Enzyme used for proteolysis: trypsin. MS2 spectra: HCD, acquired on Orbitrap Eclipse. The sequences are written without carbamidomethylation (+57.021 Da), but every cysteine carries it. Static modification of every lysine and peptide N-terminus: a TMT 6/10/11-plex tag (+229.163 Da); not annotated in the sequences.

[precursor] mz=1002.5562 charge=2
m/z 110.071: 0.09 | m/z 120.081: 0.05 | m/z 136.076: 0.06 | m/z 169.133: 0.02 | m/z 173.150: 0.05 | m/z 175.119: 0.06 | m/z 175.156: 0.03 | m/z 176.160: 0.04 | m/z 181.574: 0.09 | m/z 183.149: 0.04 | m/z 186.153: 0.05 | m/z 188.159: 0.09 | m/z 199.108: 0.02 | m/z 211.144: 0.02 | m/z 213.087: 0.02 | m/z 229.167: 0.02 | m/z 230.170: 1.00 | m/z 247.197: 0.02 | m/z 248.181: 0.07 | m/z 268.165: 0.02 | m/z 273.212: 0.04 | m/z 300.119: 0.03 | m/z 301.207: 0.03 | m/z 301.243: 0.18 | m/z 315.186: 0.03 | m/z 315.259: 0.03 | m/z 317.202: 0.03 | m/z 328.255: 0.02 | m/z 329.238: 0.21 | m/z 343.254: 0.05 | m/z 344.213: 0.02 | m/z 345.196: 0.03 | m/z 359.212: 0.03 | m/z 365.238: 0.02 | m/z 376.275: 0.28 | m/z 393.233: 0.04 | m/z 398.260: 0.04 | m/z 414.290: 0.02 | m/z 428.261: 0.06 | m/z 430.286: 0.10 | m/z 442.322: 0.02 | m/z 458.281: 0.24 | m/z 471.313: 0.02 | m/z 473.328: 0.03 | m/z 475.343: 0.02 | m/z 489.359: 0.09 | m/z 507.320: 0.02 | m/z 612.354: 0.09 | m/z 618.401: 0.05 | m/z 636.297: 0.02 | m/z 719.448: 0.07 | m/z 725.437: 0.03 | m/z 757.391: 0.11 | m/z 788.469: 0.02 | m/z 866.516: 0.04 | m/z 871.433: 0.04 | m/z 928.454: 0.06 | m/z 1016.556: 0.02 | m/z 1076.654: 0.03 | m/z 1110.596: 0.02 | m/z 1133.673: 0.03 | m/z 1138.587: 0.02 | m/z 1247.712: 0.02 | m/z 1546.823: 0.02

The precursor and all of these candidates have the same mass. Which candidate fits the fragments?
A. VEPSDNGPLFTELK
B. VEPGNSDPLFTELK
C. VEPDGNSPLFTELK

It's A: VEPSDNGPLFTELK. For the b and y ions, the match counts are 15 for A, 12 for B and 11 for C.

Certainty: confident, 99%
Identified fragments:
- immonium F, 120.081
- tag ion, 230.170
- int. GPL, 268.165
- int. PSD, 300.119
- a1, 301.243
- b1, 329.238
- y1, 376.275
- a2, 430.286
- b2, 458.281
- y2, 489.359
- y3, 618.401
- y4, 719.448
- b5, 757.391
- y5, 866.516
- b6, 871.433
- b7, 928.454
- y7, 1076.654
- a9, 1110.596
- y8, 1133.673
- b9, 1138.587
- y9, 1247.712
- y12, 1546.823